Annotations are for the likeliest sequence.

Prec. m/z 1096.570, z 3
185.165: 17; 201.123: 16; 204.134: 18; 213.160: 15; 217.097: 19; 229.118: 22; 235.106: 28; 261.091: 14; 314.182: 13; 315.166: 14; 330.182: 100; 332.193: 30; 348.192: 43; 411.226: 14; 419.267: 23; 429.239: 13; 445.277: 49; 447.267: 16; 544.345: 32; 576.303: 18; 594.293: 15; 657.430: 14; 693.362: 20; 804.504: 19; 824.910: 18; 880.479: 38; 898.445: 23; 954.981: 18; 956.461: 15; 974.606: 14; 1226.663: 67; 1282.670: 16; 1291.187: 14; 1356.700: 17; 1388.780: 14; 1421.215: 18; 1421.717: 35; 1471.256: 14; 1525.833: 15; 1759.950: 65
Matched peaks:
| m/z | ion |
|---|---|
| 185.165 | int(LV-28) |
| 201.123 | int(SL) |
| 204.134 | y_2 |
| 213.160 | int(LV) |
| 217.097 | b_2-18 |
| 229.118 | int(VE) |
| 235.106 | b_2 |
| 261.091 | int(EM) |
| 314.182 | y_3-18 |
| 315.166 | y_3-17 |
| 330.182 | b_3-18 |
| 332.193 | y_3 |
| 348.192 | b_3 |
| 419.267 | a_4 |
| 445.277 | y_4 |
| 447.267 | b_4 |
| 544.345 | y_5 |
| 576.303 | b_5 |
| 594.293 | int(PTTFF) |
| 657.430 | y_6 |
| 693.362 | int(PTTFFV) |
| 804.504 | y_7 |
| 880.479 | y_16^2 |
| 974.606 | y_9 |
| 1226.663 | y_22^2 |
| 1282.670 | y_23-17^2 |
| 1291.187 | y_23^2 |
| 1356.700 | y_24^2 |
| 1388.780 | y_13 |
| 1421.215 | y_25^2 |
| 1421.717 | y_25^2 iso1 |
| 1525.833 | y_14 |
| 1759.950 | y_16 |
ID: FSLVEMEPTTFFVPHHLDADAVFIVLQGK [99%]
Molecular formula: C155H231N35O42S
Theoretical neutral mass: 3286.6737 Da
Explained intensity: 88%
Cleavages seen: 16 of 28
Precursor neutral mass: 3286.688 Da
Residues whose order the peaks leave open: F1-S2, P8-V13, P14-H15, L17-D20, A21-V22, G28-K29

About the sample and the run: This sample is of Arabidopsis thaliana origin. Recorded for this sample: strain: Columbia-0; material: germinating seeds; genotype: wild type; extract: total protein, chloroform/methanol precipitation, tryptic digest. enzyme=trypsin. These are HCD spectra acquired on Q Exactive HF.